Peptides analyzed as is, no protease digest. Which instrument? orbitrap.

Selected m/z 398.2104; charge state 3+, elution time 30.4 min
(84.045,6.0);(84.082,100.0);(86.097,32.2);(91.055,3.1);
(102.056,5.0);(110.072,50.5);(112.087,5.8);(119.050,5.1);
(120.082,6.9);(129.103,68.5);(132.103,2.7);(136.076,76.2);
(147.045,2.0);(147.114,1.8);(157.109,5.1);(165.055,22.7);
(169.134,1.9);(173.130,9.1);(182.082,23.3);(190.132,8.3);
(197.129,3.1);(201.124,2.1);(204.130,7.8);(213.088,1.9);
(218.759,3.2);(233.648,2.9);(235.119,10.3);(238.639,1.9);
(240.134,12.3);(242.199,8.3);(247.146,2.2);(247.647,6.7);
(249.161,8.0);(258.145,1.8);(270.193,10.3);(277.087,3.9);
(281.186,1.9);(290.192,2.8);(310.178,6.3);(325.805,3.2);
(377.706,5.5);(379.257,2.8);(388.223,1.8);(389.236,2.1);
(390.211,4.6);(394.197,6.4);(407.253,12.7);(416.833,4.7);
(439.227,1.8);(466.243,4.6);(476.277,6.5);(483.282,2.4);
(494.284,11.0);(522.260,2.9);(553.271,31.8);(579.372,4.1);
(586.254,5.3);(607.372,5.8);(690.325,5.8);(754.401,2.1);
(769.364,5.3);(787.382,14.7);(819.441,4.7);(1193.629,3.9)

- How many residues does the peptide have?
  9 residues long.

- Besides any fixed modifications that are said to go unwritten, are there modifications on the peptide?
  Yes. Modification entry: oxidation on M6.

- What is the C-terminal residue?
  It is tyrosine (Y).

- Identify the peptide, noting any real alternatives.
  RIHSLM[Oxidation]EKY
How sure: 99%

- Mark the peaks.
  84.045	imm(E-H2O)
84.082	imm(K-NH3)
86.097	imm(L/I)
102.056	imm(E)
110.072	imm(H)
112.087	imm(R-NH3)
136.076	imm(Y)
173.130	int(SL-CO)
182.082	y1+
201.124	int(SL)
204.130	b3++
238.639	b4-H2O++
240.134	int(EK-H2O)
242.199	a2+
247.647	b4++
258.145	int(EK)
270.193	b2+
277.087	int(M[Oxidation]E)
310.178	y2+
377.706	b6++
379.257	a3+
389.236	b3-H2O+
407.253	b3+
439.227	y3+
476.277	b4-H2O+
494.284	b4+
522.260	y4-CH4SO+
579.372	a5+
586.254	y4+
607.372	b5+
754.401	b6+

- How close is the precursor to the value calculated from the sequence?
  The calculated m/z is 398.2096, so the error is +2.0 ppm.

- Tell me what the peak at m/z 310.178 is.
  That's y2+ at m/z 310.178, in other words the last 2 residues (KY), charge 1+.

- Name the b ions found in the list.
  b2, b3, b4, b5 and b6.

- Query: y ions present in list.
  y1, y2, y3 and y4.